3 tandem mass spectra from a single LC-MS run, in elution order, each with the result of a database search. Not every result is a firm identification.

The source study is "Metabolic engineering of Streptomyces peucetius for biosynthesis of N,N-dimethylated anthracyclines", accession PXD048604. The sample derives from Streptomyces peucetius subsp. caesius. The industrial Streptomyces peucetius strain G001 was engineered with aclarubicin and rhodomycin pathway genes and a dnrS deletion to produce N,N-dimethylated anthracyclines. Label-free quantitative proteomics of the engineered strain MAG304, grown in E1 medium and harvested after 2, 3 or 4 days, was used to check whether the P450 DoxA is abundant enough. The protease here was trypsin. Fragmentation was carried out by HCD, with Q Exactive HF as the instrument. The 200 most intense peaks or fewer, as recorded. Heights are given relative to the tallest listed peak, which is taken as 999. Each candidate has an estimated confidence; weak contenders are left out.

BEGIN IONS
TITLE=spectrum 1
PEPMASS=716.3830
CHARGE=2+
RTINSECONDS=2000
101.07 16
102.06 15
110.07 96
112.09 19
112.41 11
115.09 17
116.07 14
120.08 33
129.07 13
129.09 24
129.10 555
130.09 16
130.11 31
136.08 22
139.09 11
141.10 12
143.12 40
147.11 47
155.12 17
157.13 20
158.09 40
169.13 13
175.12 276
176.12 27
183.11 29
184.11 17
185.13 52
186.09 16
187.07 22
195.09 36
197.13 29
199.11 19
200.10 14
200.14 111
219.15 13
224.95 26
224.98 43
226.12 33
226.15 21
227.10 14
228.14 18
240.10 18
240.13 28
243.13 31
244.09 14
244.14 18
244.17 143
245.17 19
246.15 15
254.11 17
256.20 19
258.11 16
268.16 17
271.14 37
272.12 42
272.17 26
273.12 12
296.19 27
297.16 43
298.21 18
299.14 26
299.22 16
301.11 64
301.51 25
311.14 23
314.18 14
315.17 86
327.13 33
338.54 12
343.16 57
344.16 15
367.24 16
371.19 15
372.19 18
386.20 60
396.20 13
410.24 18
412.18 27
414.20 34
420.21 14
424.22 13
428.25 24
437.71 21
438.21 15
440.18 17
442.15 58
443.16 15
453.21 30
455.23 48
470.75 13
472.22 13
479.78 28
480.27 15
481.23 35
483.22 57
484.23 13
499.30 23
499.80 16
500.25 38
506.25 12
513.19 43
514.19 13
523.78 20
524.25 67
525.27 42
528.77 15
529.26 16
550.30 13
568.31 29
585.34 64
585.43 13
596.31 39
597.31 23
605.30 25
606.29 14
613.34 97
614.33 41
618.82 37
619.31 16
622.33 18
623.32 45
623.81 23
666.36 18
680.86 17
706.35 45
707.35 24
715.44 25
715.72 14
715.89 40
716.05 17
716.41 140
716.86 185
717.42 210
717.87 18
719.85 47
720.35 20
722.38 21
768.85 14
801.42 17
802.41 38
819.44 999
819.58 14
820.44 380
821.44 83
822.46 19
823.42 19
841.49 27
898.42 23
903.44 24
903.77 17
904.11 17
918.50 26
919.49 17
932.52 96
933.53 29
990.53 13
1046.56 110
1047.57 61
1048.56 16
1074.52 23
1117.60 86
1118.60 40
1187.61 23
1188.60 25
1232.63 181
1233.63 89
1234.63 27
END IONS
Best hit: unknown
Observed mass: 1430.751 Da

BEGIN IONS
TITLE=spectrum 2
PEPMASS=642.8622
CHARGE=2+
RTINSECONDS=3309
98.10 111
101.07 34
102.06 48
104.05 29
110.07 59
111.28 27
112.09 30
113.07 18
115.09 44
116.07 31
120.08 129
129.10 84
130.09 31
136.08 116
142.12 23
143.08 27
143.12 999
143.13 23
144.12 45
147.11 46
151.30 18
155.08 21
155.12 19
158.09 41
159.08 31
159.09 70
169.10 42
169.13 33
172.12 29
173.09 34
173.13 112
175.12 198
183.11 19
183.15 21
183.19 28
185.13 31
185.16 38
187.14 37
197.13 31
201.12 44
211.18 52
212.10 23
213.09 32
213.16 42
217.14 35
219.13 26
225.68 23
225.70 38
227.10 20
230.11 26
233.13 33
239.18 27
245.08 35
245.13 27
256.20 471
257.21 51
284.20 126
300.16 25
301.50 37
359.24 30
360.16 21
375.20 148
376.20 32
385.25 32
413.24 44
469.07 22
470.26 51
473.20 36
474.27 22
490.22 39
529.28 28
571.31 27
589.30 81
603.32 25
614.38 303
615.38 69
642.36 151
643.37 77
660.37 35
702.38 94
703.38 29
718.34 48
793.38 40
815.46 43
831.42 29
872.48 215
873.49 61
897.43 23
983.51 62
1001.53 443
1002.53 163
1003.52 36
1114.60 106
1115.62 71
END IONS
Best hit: [Carbamidomethyl]-ILEGLLVDAER
Estimated probability: 85%
Also possible: -
Mods: carbamidomethylation on the N-terminus
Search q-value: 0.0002
Observed mass: 1283.710 Da
Identified fragments: 175.12 [y1+] | 375.20 [y3+] | 490.22 [y4+] | 589.30 [y5+] | 702.38 [y6+] | 815.46 [y7+] | 872.48 [y8+] | 1001.53 [y9+] | 1114.60 [y10+] | 284.20 [b2+] | 413.24 [b3+] | 470.26 [b4+] | 158.09 [y1-NH3+] | 473.20 [y4-NH3+] | 983.51 [y9-H2O+] | 143.12 [a1+] | 256.20 [a2+] | 185.16 [internal-LV-CO] | 213.16 [internal-LV] | 300.16 [internal-LEG] | 102.06 [E immonium] | 112.09 [R-NH3 immonium] | 144.12 [a1+ 13C] | 257.21 [a2+ 13C] | 376.20 [y3+ 13C] | 703.38 [y6+ 13C] | 873.49 [y8+ 13C] | 1002.53 [y9+ 13C]

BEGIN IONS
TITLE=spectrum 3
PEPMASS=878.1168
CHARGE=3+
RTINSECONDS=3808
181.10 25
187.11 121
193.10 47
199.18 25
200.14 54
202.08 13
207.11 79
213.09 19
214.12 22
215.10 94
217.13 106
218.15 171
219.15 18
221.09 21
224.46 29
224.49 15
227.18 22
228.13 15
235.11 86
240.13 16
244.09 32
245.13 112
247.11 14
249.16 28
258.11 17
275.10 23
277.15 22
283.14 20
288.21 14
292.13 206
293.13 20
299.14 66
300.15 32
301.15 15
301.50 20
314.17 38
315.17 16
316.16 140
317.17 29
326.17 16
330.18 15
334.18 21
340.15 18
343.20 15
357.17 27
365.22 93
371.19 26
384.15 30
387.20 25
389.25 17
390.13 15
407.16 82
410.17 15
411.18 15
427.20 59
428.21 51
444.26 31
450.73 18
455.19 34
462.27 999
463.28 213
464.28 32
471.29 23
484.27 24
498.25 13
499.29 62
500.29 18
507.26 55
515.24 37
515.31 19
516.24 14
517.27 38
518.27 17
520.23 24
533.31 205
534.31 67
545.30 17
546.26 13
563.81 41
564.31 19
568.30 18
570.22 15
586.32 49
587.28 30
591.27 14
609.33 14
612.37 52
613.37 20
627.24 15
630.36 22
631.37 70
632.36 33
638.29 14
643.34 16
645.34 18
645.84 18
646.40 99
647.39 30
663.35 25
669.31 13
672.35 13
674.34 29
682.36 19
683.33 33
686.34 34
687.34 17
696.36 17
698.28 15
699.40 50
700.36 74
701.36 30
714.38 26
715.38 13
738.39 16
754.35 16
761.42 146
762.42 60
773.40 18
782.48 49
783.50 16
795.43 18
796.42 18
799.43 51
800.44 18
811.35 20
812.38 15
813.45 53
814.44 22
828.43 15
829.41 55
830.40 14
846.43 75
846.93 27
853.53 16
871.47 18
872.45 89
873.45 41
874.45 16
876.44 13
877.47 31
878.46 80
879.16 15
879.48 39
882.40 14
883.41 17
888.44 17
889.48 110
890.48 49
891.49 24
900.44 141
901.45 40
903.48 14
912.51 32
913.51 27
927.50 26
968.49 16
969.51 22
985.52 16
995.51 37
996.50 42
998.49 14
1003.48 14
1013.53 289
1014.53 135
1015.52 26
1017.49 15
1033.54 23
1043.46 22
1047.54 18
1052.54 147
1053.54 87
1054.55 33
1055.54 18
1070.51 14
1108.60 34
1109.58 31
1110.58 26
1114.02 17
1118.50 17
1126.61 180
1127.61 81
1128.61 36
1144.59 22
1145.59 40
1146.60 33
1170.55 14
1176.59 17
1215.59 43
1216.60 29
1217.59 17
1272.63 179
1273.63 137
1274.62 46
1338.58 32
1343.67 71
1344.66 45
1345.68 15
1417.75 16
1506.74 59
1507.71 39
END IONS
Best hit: unassigned
Observed mass: 2631.329 Da